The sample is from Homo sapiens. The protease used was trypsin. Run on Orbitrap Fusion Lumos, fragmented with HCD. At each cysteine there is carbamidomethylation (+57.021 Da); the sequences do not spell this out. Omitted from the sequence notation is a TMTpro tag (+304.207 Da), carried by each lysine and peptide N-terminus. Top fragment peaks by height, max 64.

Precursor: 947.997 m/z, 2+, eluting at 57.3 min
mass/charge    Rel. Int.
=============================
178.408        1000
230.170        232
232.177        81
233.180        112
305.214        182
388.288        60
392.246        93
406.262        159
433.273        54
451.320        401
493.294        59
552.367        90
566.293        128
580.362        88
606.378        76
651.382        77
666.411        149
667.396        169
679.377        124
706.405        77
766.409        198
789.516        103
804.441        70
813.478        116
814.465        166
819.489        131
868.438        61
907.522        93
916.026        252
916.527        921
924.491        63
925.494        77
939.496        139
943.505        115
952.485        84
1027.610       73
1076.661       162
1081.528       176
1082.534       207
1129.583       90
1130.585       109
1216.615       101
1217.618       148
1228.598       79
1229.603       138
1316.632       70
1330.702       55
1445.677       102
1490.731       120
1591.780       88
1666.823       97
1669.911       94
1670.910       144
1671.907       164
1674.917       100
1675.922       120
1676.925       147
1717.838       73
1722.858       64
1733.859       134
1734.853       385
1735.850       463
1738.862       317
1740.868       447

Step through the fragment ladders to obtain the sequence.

Precursor: m/z 947.997; charge: 2+; neutral mass: 1893.979 Da.

Reading from the C-terminal end, the y series starts at water plus a proton (19.018):
y1 451.320: +432.302 = K(+304.21)
y2 580.362: +129.042 = E
y3 667.396: +87.034 = S
y4 814.465: +147.069 = F
y5 943.505: +129.040 = E
y6 1129.583: +186.078 = W
y7 1216.615: +87.032 = S
Final y -> MH+: 678.37 = an unassigned stretch

b series, read from the N-terminus, beginning at a proton (1.007):
b1 406.262: +405.255 = T with the terminal +304.21
b2 566.293: +160.031 = C(+57.02)
b3 679.377: +113.084 = L/I
b4 766.409: +87.032 = S
b5 952.485: +186.076 = W
b6 1081.528: +129.043 = E
b7 1228.598: +147.070 = F
What is left from the last b ion to MH+ less water: 648.38 = an unassigned stretch

TCLSWEFSEK is the matched peptide, and its calculated mass is 1893.979 Da. Caveat: nothing in these steps tells L from I.

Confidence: 99%
Fragment ions: 305.21 cleaved tag | 406.26 b(1) | 451.32 y(1) | 566.29 b(2) | 580.36 y(2) | 651.38 a(3) | 667.40 y(3) | 679.38 b(3) | 766.41 b(4) | 814.47 y(4) | 924.49 a(5) | 925.49 y(5)-H2O | 943.51 y(5) | 952.49 b(5) | 1081.53 b(6) | 1082.53 b(6) isotope | 1129.58 y(6) | 1130.59 y(6) isotope | 1216.62 y(7) | 1217.62 y(7) isotope | 1228.60 b(7)